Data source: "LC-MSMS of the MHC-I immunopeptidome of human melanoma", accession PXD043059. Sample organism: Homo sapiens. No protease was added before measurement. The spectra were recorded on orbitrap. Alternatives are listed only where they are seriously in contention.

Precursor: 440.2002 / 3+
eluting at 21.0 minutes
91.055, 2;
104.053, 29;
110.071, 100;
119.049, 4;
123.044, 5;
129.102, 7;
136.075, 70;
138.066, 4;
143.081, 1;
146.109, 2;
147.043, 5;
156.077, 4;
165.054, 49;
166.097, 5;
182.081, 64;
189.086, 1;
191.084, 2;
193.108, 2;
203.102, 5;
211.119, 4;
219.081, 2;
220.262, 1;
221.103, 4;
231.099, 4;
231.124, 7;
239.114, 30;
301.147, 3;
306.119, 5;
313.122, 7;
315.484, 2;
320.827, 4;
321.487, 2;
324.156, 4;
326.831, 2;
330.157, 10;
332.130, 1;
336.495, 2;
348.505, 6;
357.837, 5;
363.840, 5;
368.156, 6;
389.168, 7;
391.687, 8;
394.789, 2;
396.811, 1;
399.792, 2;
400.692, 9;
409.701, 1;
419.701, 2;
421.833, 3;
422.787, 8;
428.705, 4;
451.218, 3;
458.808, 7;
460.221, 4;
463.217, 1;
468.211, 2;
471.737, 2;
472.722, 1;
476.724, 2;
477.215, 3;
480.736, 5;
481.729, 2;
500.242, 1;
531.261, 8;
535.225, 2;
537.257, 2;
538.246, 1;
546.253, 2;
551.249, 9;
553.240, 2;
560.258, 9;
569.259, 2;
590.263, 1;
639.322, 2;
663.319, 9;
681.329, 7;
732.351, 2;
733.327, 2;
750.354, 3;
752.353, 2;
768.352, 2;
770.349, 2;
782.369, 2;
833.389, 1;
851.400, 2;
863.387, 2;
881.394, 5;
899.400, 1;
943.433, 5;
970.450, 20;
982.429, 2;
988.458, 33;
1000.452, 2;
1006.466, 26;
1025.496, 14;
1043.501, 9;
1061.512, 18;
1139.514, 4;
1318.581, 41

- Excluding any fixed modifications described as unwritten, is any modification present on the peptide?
  The answer is no.

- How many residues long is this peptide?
  Length: 12 residues.

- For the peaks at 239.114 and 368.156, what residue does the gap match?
  Observed difference: 129.042. Matching residue: glutamate (E). Residue mass: 129.043.

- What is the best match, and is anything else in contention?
  HTEAGGKHTSMY (0.99)

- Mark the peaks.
  immonium M = 104.053, immonium H = 110.071, immonium Y = 136.075, y(1) = 182.081, int TS = 189.086, int SM-CO = 191.084, int TE-CO = 203.102, a(2) = 211.119, int SM = 219.081, b(2)-H2O = 221.103, int TE = 231.099, b(2) = 239.114, y(2) = 313.122, b(3) = 368.156, b(8)-H2O^2 = 400.692, b(8)^2 = 409.701, b(9)-H2O^2 = 451.218, b(9)^2 = 460.221, b(6)-H2O = 535.225, b(6) = 553.240, b(11)-H2O^2 = 560.258, b(11)^2 = 569.259, b(7)-H2O = 663.319, b(7) = 681.329, b(10)-H2O = 988.458, b(10) = 1006.466, precursor = 1318.581